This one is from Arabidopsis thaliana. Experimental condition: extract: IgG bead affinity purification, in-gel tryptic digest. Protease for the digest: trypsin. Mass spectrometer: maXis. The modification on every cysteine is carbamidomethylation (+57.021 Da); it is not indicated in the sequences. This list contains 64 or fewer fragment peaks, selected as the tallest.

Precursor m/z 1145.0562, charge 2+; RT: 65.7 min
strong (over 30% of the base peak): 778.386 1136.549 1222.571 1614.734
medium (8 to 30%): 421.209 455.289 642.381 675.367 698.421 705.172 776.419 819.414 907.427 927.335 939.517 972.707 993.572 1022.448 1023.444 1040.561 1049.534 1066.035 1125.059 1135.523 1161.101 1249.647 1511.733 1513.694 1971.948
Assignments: [(675.37, "b6"), (776.42, "b7"), (778.39, "y7"), (907.43, "y8"), (1022.45, "y9"), (1049.53, "b10-H2O"), (1135.52, "y10"), (1136.55, "p-NH3 2+"), (1222.57, "y11"), (1249.65, "b12-H2O"), (1511.73, "b14"), (1513.69, "y14"), (1614.73, "y15")]
Interpretation: FETALLTSGFSLDEPNTFGSR (prob. 90%)
Formula: C102H153N25O35
Calculated monoisotopic mass: 2288.0961 Da
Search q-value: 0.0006
Peptide ends: one end was not made by the enzyme
Stretches of unproven order: F1-L6, S8-F10, P15-R21